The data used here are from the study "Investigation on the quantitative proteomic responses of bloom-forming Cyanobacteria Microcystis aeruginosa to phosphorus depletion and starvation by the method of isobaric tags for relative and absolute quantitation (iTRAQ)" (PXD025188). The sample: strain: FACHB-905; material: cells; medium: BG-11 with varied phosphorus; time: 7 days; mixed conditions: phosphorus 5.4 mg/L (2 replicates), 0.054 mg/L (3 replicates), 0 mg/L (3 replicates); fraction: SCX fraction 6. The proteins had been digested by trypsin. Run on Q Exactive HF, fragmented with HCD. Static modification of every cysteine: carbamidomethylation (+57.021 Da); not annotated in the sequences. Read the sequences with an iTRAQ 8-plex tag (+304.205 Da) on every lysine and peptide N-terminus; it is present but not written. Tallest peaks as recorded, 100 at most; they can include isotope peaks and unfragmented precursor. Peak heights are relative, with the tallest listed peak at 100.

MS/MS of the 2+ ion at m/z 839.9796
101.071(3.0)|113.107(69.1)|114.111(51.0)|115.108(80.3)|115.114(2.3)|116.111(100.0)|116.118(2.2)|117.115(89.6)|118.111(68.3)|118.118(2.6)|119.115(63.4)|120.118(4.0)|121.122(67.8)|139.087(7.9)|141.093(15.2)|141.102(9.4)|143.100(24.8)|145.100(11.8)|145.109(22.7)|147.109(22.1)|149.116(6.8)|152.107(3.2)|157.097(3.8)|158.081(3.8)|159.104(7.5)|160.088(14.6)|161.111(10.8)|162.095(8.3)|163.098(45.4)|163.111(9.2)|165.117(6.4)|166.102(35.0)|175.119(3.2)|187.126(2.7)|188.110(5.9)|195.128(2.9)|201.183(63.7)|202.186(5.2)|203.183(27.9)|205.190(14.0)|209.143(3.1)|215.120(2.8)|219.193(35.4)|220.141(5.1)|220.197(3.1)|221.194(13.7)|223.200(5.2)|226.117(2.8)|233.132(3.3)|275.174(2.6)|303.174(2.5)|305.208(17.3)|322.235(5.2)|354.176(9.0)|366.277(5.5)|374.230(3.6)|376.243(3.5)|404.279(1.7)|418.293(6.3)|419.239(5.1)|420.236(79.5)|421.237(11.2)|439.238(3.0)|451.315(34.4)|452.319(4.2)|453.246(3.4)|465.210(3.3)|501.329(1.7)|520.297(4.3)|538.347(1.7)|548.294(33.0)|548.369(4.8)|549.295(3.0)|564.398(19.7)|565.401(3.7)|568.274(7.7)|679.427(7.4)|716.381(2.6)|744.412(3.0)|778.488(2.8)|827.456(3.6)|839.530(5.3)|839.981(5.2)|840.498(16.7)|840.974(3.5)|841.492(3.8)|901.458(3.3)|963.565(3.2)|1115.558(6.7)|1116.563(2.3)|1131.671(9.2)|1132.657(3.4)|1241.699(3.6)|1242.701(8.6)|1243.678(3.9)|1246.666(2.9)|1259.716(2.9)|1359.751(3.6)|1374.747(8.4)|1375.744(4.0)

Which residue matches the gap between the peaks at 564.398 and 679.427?
The residue matching the gap of 115.029 is aspartate (D), residue mass 115.027.

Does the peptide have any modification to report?
Yes, modified as follows: deamidation on N1.

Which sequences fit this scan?
#1 N(deam)QPAGQVDIK, 0.99

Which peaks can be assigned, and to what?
{"101.071": "Q immonium", "113.107": "tag reporter", "114.111": "tag reporter", "115.108": "tag reporter", "115.114": "tag reporter", "116.111": "tag reporter", "116.118": "tag reporter", "117.115": "tag reporter", "118.111": "tag reporter", "118.118": "tag reporter", "119.115": "tag reporter", "120.118": "tag reporter", "121.122": "tag reporter", "226.117": "internal PAG", "305.208": "tag ion", "354.176": "internal QPAG", "420.236": "b1", "421.237": "b1+i", "451.315": "y1", "452.319": "y1+i", "520.297": "a2", "548.294": "b2", "549.295": "b2+i", "564.398": "y2", "565.401": "y2+i", "679.427": "y3", "716.381": "b4", "778.488": "y4", "839.981": "parent²⁺", "901.458": "b6", "963.565": "y6", "1115.558": "b8", "1116.563": "b8+i", "1131.671": "y8", "1241.699": "y9-H2O", "1242.701": "y9-NH3", "1259.716": "y9"}

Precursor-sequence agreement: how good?
Calculated m/z: 839.9828; error: -3.8 ppm.

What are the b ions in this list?
b1, b2, b4, b6 and b8.

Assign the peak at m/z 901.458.
m/z 901.458 corresponds to b6, i.e. the first 6 residues (NQPAGQ), charge 1+.